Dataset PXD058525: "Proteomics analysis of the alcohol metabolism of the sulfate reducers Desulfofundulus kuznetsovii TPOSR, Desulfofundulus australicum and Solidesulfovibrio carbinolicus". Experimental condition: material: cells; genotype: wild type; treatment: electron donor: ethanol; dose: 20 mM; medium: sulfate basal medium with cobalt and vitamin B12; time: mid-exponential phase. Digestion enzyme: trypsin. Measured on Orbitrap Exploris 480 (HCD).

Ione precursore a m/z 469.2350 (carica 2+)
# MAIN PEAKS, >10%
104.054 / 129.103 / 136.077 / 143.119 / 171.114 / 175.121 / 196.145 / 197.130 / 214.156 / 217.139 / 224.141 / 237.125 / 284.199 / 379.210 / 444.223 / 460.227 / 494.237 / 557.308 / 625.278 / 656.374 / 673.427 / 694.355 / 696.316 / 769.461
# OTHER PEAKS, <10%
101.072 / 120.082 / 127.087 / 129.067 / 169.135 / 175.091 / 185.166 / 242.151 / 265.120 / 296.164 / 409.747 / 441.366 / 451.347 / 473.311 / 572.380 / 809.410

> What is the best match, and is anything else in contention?
QIAMDGFR
Assignment confidence: 0.99
Other possibilities: n/a

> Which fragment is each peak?
m/z 101.072: a1+
m/z 104.054: immonium M
m/z 120.082: immonium F
m/z 175.121: y1+
m/z 214.156: a2+
m/z 224.141: b2-H2O+
m/z 242.151: b2+
m/z 296.164: b3-NH3+
m/z 379.210: y3+
m/z 460.227: p-H2O++
m/z 494.237: y4+
m/z 625.278: y5+
m/z 696.316: y6+

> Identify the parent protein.
DEAD-box ATP-dependent RNA helicase RhpA (C3Y92_01245, A0A4P6HG71, Solidesulfovibrio carbinolicus), residues 281 to 288.

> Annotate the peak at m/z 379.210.
m/z: 379.210 | Ion: y3+ | Description: the last 3 residues (GFR), charge 1+